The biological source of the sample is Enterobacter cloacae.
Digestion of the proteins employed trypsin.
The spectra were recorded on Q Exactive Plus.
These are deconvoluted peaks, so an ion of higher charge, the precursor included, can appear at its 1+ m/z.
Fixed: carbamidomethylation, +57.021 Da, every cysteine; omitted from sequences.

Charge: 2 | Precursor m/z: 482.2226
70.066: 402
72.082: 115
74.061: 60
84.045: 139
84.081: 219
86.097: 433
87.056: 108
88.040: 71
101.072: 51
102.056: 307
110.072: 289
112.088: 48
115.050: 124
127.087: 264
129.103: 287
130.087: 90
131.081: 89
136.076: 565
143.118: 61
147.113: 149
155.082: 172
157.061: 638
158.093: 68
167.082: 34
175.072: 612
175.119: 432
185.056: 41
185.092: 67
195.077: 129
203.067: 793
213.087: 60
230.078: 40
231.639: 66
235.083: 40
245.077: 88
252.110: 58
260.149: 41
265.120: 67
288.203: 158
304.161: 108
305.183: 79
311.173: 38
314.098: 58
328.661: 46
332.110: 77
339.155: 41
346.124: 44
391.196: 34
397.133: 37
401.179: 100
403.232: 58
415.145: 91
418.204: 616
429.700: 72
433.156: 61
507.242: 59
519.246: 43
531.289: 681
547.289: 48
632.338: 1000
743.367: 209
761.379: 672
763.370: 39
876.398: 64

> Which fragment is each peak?
- 175.119: y1 +R
- 304.161: y2 +E
- 418.204: y3 +N
- 531.289: y4 +L
- 632.338: y5 +T
- 761.379: y6 +E
- 876.398: y7 +D
- 203.067: b2 +SD
- 332.110: b3 +E
- 433.156: b4 +T
- 158.093: y1-NH3
- 401.179: y3-NH3
- 743.367: y6-H2O
- 429.700: y7-H2O 2+
- 185.056: b2-H2O
- 314.098: b3-H2O
- 415.145: b4-H2O
- 175.072: a2
- 245.077: internal DE
- 346.124: internal DET
- 74.061: immonium T
- 84.045: immonium E-H2O
- 86.097: immonium L/I
- 87.056: immonium N
- 88.040: immonium D
- 102.056: immonium E
- 112.088: immonium R-NH3

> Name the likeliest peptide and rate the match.
SDETLNER
Assignment confidence: 99%

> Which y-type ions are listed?
y1, y2, y3, y4, y5, y6 and y7.

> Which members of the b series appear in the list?
b2, b3 and b4.

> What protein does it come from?
Glycine--tRNA ligase beta subunit (glyS, A0AB37VI91), residues 593 to 600.

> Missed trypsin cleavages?
It has none.